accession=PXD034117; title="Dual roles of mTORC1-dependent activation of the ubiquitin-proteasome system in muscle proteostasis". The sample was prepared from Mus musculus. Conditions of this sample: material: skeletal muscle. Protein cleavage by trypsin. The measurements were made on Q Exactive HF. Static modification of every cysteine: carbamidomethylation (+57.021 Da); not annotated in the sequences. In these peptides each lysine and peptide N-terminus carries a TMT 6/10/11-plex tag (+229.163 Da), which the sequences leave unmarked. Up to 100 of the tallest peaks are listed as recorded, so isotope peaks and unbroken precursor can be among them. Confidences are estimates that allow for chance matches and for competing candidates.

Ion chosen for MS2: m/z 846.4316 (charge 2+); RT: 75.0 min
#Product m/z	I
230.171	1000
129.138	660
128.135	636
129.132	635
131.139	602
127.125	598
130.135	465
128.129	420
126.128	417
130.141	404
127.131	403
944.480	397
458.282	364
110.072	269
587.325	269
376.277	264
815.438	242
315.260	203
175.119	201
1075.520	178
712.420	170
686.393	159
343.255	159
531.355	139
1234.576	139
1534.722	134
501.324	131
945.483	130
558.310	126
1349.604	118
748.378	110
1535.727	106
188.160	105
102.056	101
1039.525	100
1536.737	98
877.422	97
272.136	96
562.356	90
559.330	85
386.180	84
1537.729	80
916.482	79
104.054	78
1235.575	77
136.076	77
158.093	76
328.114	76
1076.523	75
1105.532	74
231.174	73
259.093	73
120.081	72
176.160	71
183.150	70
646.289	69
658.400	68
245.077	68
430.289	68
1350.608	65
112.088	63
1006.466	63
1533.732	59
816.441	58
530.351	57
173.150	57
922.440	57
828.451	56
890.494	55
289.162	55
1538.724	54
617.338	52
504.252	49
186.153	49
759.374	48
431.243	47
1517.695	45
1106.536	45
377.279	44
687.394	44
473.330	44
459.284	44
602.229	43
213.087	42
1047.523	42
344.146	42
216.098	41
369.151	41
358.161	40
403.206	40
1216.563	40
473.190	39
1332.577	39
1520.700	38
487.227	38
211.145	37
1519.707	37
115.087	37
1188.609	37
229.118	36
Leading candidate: IDEVEEMLTNNR
Estimated confidence: very strong
Calculated mass: 1690.8399 Da | Error: +5.2 ppm | Backbone bonds with an ion: 11 of 11 | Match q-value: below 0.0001 | Measured neutral mass: 1690.849 Da | Residues the ladder does not order: none
Annotated peaks: immonium E 102.06 | immonium M 104.05 | immonium R-NH3 112.09 | reporter 126.13 | reporter 127.13 | reporter 127.13 | reporter 128.13 | reporter 128.14 | reporter 129.13 | reporter 129.14 | reporter 130.14 | reporter 130.14 | reporter 131.14 | y1-NH3 158.09 | y1 175.12 | TN internal 216.10 | EV internal 229.12 | cleaved tag 230.17 | cleaved tag M+1 231.17 | DE internal 245.08 | EE internal 259.09 | y2-NH3 272.14 | y2 289.16 | a1 315.26 | b1 343.26 | DEV internal 344.15 | EVE internal 358.16 | y3-NH3 386.18 | y3 403.21 | a2 430.29 | b2 458.28 | b2 M+1 459.28 | DEVE internal 473.19 | y4-NH3 487.23 | y4 504.25 | a3 559.33 | b3 587.33 | y5 617.34 | a4 658.40 | b4 686.39 | b4 M+1 687.39 | y6 748.38 | b5 815.44 | b5 M+1 816.44 | y7 877.42 | a6 916.48 | b6 944.48 | b6 M+1 945.48 | y8 1006.47 | a7 1047.52 | b7 1075.52 | b7 M+1 1076.52 | y9 1105.53 | y9 M+1 1106.54 | b8 1188.61 | y10-H2O 1216.56 | y10 1234.58 | y10 M+1 1235.58 | y11-NH3 1332.58 | y11 1349.60 | y11 M+1 1350.61